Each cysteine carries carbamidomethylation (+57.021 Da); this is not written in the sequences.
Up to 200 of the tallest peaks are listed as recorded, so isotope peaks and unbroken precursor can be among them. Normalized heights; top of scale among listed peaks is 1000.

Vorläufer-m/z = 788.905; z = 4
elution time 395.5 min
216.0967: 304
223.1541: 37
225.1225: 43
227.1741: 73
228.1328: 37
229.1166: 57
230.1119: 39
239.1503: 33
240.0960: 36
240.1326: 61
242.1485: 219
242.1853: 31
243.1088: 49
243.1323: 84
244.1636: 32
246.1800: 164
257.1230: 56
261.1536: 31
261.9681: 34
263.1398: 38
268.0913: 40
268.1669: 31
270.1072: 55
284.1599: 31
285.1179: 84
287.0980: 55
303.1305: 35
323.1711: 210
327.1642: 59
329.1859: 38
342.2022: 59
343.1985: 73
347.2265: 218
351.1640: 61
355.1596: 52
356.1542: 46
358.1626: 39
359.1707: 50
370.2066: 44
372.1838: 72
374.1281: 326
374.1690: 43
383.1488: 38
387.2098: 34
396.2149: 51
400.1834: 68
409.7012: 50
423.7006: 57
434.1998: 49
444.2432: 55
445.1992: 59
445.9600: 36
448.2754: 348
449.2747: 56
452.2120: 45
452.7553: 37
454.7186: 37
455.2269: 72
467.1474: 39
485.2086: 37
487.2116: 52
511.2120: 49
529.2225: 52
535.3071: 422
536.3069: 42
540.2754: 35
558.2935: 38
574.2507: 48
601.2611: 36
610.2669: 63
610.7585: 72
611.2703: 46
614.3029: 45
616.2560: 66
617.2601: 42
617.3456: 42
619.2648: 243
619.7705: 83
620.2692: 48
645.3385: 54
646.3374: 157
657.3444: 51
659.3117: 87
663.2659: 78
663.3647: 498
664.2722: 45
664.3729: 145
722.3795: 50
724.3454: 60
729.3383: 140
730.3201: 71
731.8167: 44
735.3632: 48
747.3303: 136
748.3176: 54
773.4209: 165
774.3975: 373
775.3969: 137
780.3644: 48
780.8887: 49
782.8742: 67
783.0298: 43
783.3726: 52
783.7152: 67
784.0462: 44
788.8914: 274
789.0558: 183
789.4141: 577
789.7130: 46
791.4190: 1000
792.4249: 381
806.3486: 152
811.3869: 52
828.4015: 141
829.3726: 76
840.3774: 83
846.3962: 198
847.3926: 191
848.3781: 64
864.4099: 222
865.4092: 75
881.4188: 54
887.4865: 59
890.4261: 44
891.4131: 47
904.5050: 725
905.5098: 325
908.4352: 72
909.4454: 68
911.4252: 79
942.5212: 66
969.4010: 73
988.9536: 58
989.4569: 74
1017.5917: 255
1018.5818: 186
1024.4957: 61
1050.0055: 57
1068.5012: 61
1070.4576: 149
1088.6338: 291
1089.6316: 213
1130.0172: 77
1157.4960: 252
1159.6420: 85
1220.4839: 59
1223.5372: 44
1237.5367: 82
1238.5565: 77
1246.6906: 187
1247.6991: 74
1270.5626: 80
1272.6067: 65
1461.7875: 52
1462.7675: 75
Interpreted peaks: 246.18: y2 +VK, 347.23: y3 +T, 448.28: y4 +T, 535.31: y5 +S, 663.36: y6 +Q, 791.42: y7 +Q, 396.21: y7²⁺, 904.51: y8 +L, 452.76: y8²⁺, 1017.59: y9 +L, 1088.63: y10 +A, 1246.69: y12 +SA, 1461.79: y14 +SQ, 372.18: b3 +QKD, 864.41: b7, 1237.54: b11, 619.26: b11²⁺, 846.40: b15²⁺, 1068.50: b20²⁺, 646.34: y6-NH3, 773.42: y7-H2O, 774.40: y7-NH3, 387.21: y7-H2O²⁺, 887.49: y8-NH3, 444.24: y8-NH3²⁺, 722.38: y14-H2O²⁺, 239.15: b2-H2O, 240.13: b2-NH3, 355.16: b3-NH3, 747.33: b6-H2O, 748.32: b6-NH3, 374.17: b6-H2O²⁺, 423.70: b7-H2O²⁺, 1220.48: b11-NH3, 610.27: b11-H2O²⁺, 610.76: b11-NH3²⁺, 731.82: b13-NH3²⁺, 881.42: b16-NH3²⁺, 988.95: b18-NH3²⁺, 216.10: int SQ, 225.12: int IE-H2O, 227.17: int LL, 229.12: int DI, 230.11: int SAA, 242.15: int LQ, 243.13: int IE, 257.12: int QQ, 285.12: int SQS-H2O, 287.10: int GND, 303.13: int SQS, 342.20: int ELV, 343.20: int SAAL, 370.21: int LQQ, 374.13: int SGND, 400.18: int GNDI, 445.20: int QQST, 449.27: y4+i, 536.31: y5+i, 619.77: b11²⁺+i, 620.27: b11²⁺+2i, 664.37: y6+i, 775.40: y7-NH3+i, 792.42: y7+i, 865.41: b7+i, 905.51: y8+i, 989.46: b18-NH3²⁺+i, 1089.63: y10+i, 1247.70: y12+i
Call: QKDEYTVSGNDIELVSQSAALLQQSTTVK (99%)
Modifications: none
Elemental formula: C134H222N36O51
Calculated monoisotopic mass: 3151.5885 Da
Intensity explained: 61%
Bond coverage: 14 of 28
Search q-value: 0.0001
Protein match: Large ribosomal subunit protein uL6 (TRIADDRAFT_63412, B3S9U4)
Protein positions: 137-165
Observed mass: 3151.591 Da
Order not fixed by the main ion series: Q1-D3, E4-V7, S8-D11, I12-V15, S16-Q17, S18-A19, V28-K29

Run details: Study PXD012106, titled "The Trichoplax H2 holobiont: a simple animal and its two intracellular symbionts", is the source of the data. Sample from Trichoplax sp. H2. Recorded for this sample: material: whole animals. Digestion protease: trypsin. Precursors were fragmented using HCD; instrument: Q Exactive.